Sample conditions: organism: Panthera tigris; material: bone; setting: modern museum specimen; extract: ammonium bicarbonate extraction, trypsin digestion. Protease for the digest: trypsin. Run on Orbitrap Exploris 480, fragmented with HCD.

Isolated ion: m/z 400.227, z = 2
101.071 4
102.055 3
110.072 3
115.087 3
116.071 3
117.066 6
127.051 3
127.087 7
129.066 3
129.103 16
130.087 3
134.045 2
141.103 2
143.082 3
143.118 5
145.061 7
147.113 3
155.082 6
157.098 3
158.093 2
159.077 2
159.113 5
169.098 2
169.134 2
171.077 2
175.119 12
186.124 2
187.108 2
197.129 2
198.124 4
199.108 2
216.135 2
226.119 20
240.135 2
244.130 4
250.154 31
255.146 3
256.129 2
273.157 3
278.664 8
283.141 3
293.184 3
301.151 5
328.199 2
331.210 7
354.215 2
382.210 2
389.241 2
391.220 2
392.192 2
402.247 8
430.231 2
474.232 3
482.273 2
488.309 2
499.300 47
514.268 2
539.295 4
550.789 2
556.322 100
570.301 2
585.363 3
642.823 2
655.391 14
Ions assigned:
175.119	y1
331.210	y3
402.247	y4
499.300	y5
250.154	y5^2
556.322	y6
278.664	y6^2
655.391	y7
328.199	y7^2
145.061	b2
244.130	b3
301.151	b4
158.093	y1-17
482.273	y5-17
539.295	y6-17
127.051	b2-18
226.119	b3-18
283.141	b4-18
117.066	a2
216.135	a3
273.157	a4
391.220	precursor-18^2
101.071	int. AG-28
127.087	int. GP-28
129.066	int. AG
129.103	int. VG-28
141.103	int. PA-28
155.082	int. GP
157.098	int. VG
159.113	int. SV-28
169.098	int. PA
187.108	int. SV
Best match: GSVGPAGVR (confident)
Molecular formula: C33H58N12O11; Cleavages seen: 6 of 8; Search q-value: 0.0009; Precursor neutral mass: 798.439 Da; Specificity: one end was not made by the enzyme